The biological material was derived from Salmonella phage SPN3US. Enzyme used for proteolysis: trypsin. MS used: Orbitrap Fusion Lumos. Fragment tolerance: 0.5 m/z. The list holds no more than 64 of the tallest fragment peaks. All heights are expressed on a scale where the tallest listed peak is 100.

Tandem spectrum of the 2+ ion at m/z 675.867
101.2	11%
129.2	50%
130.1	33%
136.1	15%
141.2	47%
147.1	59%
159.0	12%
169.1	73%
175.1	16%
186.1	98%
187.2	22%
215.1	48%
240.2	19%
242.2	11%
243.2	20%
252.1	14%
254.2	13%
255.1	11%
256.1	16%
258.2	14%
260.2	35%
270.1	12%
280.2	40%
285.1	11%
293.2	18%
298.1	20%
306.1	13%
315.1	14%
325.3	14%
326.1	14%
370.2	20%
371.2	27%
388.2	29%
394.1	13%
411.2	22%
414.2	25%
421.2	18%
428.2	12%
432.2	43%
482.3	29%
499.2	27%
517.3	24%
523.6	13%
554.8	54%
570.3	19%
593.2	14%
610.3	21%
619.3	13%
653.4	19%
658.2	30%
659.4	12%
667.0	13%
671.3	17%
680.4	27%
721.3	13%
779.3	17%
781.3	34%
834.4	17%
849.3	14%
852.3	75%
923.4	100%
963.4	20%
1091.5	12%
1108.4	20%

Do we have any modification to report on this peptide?
Yes: carbamidomethylation on K3.

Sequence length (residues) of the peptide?
11 residues long.

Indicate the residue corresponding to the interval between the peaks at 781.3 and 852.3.
The residue mass of alanine (A) is 71.0, which matches the gap of 71.0.

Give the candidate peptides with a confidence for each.
- LEK(+57.02)AATYEQIK: probable, 90%

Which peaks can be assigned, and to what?
136.1 (imm. Y), 147.1 (y1), 215.1 (a2), 242.2 (y2-H2O), 260.2 (y2), 370.2 (y3-H2O), 371.2 (y3-NH3), 388.2 (y3), 411.2 (b3-NH3), 428.2 (b3), 482.3 (b4-NH3 or b8²⁺), 499.2 (b4), 517.3 (y4), 554.8 (y9²⁺), 570.3 (b5), 619.3 (y10²⁺), 653.4 (b6-H2O), 667.0 (prec-H2O²⁺), 671.3 (b6), 680.4 (y5), 781.3 (y6), 834.4 (b7), 852.3 (y7), 923.4 (y8), 963.4 (b8), 1091.5 (b9), 1108.4 (y9)

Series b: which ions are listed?
b3, b4, b5, b6, b7, b8 and b9.

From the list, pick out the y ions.
y1, y2, y3, y4, y5, y6, y7, y8, y9 and y10.

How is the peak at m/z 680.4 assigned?
Assignment for m/z 680.4: y5, i.e. the last 5 residues (YEQIK), charge 1+.

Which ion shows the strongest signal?
That peak, m/z 923.4, is y8: the last 8 residues (AATYEQIK), charge 1+.